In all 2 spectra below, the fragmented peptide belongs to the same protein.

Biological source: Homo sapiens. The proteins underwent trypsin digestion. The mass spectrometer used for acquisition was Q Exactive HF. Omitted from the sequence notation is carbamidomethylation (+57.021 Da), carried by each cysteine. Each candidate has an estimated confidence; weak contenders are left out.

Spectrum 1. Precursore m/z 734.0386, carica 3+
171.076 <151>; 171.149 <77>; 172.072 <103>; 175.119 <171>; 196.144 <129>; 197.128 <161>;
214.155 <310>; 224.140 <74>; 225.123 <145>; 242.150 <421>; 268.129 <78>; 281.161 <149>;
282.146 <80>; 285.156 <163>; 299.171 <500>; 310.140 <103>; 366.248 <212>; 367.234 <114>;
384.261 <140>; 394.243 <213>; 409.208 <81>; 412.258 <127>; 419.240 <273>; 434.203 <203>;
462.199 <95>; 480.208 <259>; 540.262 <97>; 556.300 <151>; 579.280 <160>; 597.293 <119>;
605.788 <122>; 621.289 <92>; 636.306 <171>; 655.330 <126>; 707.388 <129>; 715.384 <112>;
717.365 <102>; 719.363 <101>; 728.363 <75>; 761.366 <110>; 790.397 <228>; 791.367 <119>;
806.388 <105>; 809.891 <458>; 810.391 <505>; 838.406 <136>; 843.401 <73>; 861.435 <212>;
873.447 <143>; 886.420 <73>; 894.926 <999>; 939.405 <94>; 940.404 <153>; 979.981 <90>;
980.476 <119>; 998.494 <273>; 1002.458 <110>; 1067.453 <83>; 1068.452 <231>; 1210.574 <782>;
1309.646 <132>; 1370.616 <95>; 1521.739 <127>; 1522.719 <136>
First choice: QLGLP(+15.99)GPPDVPDHAAYHPFR
Probability: 90%
Peaks accounted for:
894.926: y16²⁺
1210.574: y10
810.391: y14²⁺ iso1
299.171: b3
809.891: y14²⁺
242.150: b2
214.155: a2
419.240: y3
998.494: y8
480.208: internal P(+15.99)GPPD
790.397: y6
394.243: b4-H2O
861.435: y7
175.119: y1
197.128: internal VP
579.280: internal P(+15.99)GPPDV
556.300: y4
171.076: internal P(+15.99)G
281.161: b3-H2O
225.123: b2-NH3
873.447: b9-H2O
384.261: a4
838.406: y15²⁺
1309.646: y11
412.258: b4
1521.739: y13
655.330: y11²⁺
605.788: y10²⁺
980.476: y18²⁺ iso1
761.366: y13²⁺
310.140: internal PPD
719.363: y5
621.289: internal PPDVPD
979.981: y18²⁺
409.208: internal PPDV
282.146: b3-NH3
268.129: internal P(+15.99)GP
728.363: parent-NH3³⁺
224.140: b2-H2O
886.420: y16-NH3²⁺

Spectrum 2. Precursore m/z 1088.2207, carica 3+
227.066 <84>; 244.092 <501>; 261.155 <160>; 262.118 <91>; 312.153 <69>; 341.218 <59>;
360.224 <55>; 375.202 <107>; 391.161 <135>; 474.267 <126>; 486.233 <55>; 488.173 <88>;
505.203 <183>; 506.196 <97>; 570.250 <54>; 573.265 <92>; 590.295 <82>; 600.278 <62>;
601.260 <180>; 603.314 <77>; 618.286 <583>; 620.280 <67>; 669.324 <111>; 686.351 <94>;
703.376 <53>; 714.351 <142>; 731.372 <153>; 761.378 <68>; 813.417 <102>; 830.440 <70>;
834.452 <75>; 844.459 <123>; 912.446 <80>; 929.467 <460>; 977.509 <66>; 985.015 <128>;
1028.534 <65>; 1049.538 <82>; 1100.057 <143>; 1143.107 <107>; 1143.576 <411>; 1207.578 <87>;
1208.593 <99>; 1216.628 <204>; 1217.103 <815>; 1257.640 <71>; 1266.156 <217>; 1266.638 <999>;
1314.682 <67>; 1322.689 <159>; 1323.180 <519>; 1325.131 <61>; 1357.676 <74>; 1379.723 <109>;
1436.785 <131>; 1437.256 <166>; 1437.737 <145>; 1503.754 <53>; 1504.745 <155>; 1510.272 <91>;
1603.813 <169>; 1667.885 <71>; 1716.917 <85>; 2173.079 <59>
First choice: DQFNLIVFSTEATQ(+0.98)WRPSLVPASAENVNK
Probability: 95%
Peaks accounted for:
1266.638: y23²⁺
1217.103: y22²⁺
618.286: b5
1323.180: y24²⁺
244.092: b2
929.467: y9
1143.576: y21²⁺
505.203: b4
601.260: b5-NH3
261.155: y2
731.372: b6
1100.057: y20²⁺
714.351: b6-NH3
391.161: b3
985.015: y18²⁺
474.267: y4
1379.723: y25²⁺
375.202: internal FNL
813.417: b7-NH3
1208.593: y22-NH3²⁺
262.118: internal FN
1510.272: y27²⁺
488.173: b4-NH3
227.066: b2-NH3
590.295: a5
1049.538: y19²⁺
912.446: y9-NH3
603.314: y5
834.452: y15²⁺
1667.885: y15
1257.640: y23-H2O²⁺
830.440: b7
761.378: y7
977.509: b8
1028.534: y10
600.278: b5-H2O
341.218: internal NLI
360.224: y3
570.250: internal PASAEN
703.376: a6

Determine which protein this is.
Inter-alpha-trypsin inhibitor heavy chain H4 (ITIH4, Q14624).

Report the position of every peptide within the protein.
DQFNLIVFSTEATQWRPSLVPASAENVNK (308-336), QLGLPGPPDVPDHAAYHPFR (669-688).

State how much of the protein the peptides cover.
5%, that is 49 of 930 residues.